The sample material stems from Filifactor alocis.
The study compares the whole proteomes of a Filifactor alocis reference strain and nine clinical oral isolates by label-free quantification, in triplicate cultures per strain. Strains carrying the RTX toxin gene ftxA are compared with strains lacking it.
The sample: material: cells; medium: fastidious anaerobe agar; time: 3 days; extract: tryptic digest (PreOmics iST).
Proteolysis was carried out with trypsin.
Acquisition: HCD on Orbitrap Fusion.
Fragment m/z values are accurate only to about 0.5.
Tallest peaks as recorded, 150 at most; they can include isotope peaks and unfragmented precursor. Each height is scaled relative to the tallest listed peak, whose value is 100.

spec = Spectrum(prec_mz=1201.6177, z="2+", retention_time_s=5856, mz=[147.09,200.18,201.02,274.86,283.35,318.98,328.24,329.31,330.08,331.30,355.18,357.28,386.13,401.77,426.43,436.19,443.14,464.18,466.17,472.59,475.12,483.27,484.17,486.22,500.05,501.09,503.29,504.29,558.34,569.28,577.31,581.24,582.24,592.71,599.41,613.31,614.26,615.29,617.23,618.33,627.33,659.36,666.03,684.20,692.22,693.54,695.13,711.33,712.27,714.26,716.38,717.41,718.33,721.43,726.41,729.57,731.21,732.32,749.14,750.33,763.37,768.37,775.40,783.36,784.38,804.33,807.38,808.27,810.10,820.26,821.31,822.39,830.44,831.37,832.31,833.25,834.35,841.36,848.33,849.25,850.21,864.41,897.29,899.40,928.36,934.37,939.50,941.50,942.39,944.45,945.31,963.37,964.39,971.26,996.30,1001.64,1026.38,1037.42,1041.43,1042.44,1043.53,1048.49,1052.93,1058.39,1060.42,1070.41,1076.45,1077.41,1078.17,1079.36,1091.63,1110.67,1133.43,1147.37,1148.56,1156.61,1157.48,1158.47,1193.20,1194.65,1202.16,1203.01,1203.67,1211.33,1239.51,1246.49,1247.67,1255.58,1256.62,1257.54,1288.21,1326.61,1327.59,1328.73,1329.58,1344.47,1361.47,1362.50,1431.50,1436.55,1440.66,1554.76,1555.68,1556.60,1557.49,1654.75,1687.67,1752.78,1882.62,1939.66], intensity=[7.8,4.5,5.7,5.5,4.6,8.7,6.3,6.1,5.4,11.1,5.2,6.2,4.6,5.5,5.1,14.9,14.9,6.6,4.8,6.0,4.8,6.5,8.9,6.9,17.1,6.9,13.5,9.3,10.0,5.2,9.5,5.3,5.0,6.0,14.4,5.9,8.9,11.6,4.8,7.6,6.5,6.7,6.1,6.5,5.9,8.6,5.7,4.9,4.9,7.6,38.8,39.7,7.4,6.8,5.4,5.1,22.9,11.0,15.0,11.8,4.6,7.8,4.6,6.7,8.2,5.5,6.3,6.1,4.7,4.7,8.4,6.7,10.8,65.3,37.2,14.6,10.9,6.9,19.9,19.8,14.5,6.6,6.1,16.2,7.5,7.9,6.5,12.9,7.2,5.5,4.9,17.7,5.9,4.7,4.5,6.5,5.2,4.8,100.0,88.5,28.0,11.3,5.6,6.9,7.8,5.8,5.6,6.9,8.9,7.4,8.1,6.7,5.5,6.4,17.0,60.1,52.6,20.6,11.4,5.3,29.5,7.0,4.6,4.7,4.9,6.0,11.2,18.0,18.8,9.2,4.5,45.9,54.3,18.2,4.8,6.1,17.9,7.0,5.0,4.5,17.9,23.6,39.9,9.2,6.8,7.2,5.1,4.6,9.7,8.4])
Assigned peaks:
| m/z | ion |
|---|---|
| 147.09 | y1 +K |
| 331.30 | y3 +IA |
| 558.34 | y5 +NL |
| 659.36 | y6 +T |
| 716.38 | y7 +G |
| 831.37 | y8 +D |
| 944.45 | y9 +I |
| 1041.43 | y10 +P |
| 1156.61 | y11 +D |
| 1255.58 | y12 +V |
| 1326.61 | y13 +A |
| 1554.76 | y15 +DI |
| 941.50 | y18++ +PMV |
| 464.18 | b5 |
| 618.33 | b7 +GP |
| 749.14 | b8 +M |
| 848.33 | b9 +V |
| 963.37 | b10 +D |
| 1076.45 | b11 +I |
| 1246.49 | b13 +AV |
| 1361.47 | b14 +D |
| 201.02 | y2-NH3 |
| 503.29 | b6-H2O |
| 731.21 | b8-H2O |
| 830.44 | b9-H2O |
| 1058.39 | b11-H2O |
| 1440.66 | b15-H2O |
| 436.19 | a5 |
| 820.26 | a9 |
| 1048.49 | a11 |
| 732.32 | b8-H2O isotope |
| 832.31 | y8 isotope |
| 964.39 | b10 isotope |
| 1157.48 | y11 isotope |
| 1362.50 | b14 isotope |
Best hit: VGSGYGPMVDIAVDPIDGTNLIAK
How sure: very high, 99%
Mods: none | Theoretical neutral mass: 2401.2199 Da | Intensity explained: 40% | Backbone bonds with an ion: 17 of 23 | Protein: Fructose-1,6-bisphosphatase (glpX, D6GTZ3) | Residues: 72-95 | Species: Filifactor alocis